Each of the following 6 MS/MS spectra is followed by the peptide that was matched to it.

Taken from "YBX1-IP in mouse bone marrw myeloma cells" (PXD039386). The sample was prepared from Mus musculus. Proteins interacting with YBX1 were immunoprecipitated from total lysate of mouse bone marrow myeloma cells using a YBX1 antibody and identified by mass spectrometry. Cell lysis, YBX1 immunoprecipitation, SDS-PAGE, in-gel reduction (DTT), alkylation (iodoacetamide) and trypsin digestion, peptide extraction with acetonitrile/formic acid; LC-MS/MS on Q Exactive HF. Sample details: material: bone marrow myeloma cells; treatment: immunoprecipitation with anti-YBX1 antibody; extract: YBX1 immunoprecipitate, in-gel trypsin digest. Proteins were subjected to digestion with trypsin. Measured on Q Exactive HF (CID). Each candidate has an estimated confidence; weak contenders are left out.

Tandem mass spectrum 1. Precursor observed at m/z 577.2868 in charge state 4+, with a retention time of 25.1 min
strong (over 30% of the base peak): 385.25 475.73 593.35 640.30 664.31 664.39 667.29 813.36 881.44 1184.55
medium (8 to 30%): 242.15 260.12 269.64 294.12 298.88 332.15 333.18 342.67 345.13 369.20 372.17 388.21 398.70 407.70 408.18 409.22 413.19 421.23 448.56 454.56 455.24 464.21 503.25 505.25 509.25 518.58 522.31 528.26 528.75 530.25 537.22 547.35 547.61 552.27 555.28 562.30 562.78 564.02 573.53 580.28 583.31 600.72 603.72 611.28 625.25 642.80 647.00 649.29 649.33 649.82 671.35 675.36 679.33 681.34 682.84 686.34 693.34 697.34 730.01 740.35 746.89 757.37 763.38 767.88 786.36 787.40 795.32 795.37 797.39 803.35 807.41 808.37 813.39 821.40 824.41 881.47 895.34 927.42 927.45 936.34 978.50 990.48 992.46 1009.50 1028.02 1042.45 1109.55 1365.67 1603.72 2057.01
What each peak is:
mz,ion
372.17,b3
385.25,y3
505.25,y9(2+)
522.31,y4
528.26,b9(2+)
530.25,b5
593.35,y5
649.29,b6-18
649.33,b11(2+)
664.39,y6
667.29,b6
681.34,y12-18(2+)
746.89,y13(2+)
813.36,b14-17(2+)
824.41,y7
881.44,y8
927.45,b8
992.46,y9-17
1009.50,y9
1028.02,y18-17(2+)
1184.55,b10
First choice: SFHGTHFLQELQGC(cam)AAHPLR
Reliability: 99%
Molecular formula: C102H152N32O28S | Explained intensity: 40% | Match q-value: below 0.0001 | Residues the ladder does not order: S1-H3, G4-T5, P18-R20

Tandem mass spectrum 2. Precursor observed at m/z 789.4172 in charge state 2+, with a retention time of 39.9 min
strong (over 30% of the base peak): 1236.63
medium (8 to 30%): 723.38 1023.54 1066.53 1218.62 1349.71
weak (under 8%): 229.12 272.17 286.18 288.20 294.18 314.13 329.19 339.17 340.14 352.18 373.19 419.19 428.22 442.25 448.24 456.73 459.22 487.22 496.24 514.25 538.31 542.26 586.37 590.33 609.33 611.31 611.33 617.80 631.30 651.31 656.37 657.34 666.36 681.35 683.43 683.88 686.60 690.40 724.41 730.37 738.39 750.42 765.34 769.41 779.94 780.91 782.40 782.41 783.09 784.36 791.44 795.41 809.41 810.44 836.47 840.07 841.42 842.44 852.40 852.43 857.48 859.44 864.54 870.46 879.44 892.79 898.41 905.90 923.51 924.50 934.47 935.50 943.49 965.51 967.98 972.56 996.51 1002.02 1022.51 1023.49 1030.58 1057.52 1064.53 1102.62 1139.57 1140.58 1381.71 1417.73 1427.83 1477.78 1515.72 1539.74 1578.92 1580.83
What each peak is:
mz,ion
229.12,b2
294.18,y2
314.13,int. PDT
373.19,int. GPAF
514.25,int. PDTSL
609.33,y5
666.36,y6
723.38,y7
780.91,prec-17(2+)
836.47,y8
923.51,y9
1066.53,b11
1139.57,y11
1218.62,y12-18
1236.63,y12
1349.71,y13
First choice: DILPDTSLGGPAFFK
Reliability: 99%
Molecular formula: C74H112N16O22 | Explained intensity: 47% | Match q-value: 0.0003 | Residues the ladder does not order: D1-I2, D5-T6, A12-F13, F14-K15

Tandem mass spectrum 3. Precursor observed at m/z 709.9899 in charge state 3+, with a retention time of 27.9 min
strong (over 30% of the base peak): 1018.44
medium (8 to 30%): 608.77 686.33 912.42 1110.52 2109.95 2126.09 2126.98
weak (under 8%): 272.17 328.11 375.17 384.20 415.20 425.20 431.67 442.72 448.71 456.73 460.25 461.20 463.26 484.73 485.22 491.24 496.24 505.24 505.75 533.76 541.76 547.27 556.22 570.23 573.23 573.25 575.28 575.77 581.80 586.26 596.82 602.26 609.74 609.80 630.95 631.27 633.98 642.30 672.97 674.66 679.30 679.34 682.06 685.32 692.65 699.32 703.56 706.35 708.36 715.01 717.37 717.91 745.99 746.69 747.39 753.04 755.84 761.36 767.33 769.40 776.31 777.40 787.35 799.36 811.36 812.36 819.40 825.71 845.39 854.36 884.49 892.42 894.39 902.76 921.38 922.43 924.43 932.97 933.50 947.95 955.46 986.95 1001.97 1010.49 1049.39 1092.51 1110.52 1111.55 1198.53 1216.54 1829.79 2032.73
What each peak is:
mz,ion
272.17,a2
415.20,b3
460.25,y4
461.20,y7(2+)
496.24,b8-18(2+)
505.24,b8(2+)
575.28,y5
608.77,y10(2+)
686.33,b5
761.36,y6
854.36,b14-18(2+)
912.42,b7
921.38,y7
1018.44,y8
1092.51,b9-18
1110.52,b9
1198.53,y10-18
1216.54,y10
First choice: LWDRDPEPTPC(cam)WDGLDR
Reliability: 99%
Molecular formula: C93H134N26O30S | Explained intensity: 54% | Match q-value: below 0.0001 | Residues the ladder does not order: L1-D3, R4-D5, P6-E7, G14-R17

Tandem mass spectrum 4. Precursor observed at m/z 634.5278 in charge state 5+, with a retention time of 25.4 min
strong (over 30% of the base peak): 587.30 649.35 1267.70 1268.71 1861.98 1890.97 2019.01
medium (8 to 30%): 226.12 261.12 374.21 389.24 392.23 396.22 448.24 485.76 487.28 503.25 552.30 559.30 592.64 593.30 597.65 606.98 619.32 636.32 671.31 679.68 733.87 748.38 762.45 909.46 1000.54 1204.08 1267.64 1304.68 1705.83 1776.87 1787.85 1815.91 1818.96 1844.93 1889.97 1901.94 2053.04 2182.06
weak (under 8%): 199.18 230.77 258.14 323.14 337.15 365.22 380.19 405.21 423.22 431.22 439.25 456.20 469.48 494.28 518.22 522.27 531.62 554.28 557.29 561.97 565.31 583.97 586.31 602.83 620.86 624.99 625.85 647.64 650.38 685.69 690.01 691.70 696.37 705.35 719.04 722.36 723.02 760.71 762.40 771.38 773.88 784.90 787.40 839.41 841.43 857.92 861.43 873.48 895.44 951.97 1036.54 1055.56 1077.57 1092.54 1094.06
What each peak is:
mz,ion
258.14,y2-18
374.21,int. LPY
389.24,y3
396.22,int. PNLA
485.76,y8-17(2+)
494.28,y8(2+)
503.25,int. PYIE
552.30,y4
559.30,a6
587.30,b6
606.98,b17(3+)
649.35,y5
762.45,y6
787.40,b15-18(2+)
873.48,y7-17
1204.08,b22(2+)
1705.83,b16
1818.96,b17
1889.97,b18
2053.04,b19
2182.06,b20
First choice: (pyro)-QPALGHPGQRPDKEPNLAYEPQLPYIEK
Reliability: 90%
Molecular formula: C144H218N38O43 | Explained intensity: 33% | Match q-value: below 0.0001 | Residues the ladder does not order: Q1-H6, P7-N16, P21-Q22, I26-K28

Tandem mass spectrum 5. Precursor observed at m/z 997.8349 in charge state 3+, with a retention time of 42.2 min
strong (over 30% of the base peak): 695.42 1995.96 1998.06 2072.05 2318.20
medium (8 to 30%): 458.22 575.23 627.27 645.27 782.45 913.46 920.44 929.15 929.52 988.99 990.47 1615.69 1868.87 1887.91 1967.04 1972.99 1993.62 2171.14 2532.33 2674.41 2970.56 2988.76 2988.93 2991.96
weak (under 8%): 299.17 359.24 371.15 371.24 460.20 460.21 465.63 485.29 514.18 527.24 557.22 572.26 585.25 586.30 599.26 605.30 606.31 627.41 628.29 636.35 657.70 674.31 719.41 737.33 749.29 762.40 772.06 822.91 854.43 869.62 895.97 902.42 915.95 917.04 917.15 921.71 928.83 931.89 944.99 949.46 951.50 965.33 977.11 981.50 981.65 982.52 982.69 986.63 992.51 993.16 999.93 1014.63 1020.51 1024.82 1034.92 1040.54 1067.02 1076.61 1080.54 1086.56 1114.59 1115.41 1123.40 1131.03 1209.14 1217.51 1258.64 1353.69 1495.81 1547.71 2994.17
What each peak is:
mz,ion
359.24,y3
371.15,b4-18
460.20,b5
557.22,b6-18
575.23,b6
674.31,b7
854.43,y16-17(2+)
902.42,b9-18
913.46,y17(2+)
920.44,b9
1209.14,y22(2+)
1495.81,y14
1972.99,y18
2072.05,y19
2171.14,y20
2318.20,y21
2532.33,y23
2674.41,y25
First choice: TDTAADVFVVFTDNETFAGQVHPAVALR
Reliability: 90%
Molecular formula: C134H203N35O43 | Explained intensity: 24% | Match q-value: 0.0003 | Residues the ladder does not order: T1-T3, T12-N14, E15-V25, A26-R28

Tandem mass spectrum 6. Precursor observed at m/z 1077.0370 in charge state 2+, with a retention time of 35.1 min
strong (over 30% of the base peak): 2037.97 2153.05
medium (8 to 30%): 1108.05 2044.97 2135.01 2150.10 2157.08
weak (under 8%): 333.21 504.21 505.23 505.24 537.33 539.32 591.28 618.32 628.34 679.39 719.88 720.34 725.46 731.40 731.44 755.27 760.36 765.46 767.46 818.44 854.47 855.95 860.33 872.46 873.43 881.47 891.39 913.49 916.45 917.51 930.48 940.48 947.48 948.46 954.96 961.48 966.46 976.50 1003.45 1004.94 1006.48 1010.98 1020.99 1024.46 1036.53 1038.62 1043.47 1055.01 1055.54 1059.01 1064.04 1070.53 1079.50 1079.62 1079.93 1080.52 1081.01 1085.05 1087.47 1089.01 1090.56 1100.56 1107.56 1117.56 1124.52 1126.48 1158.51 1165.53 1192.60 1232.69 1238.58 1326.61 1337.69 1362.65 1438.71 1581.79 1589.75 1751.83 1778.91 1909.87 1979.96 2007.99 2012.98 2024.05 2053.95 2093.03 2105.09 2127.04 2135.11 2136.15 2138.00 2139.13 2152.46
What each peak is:
mz,ion
504.21,b4
505.24,y4
618.32,y5
731.40,y6
818.44,y7
873.43,b7
917.51,y8
1100.56,y10-17
1165.53,b9
First choice: TEC(cam)LIQQYEAVSLLNSER
Reliability: 90%
Molecular formula: C91H149N25O33S | Explained intensity: 7% | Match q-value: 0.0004 | Residues the ladder does not order: T1-L4, I5-Q7, Y8-E9, N15-R18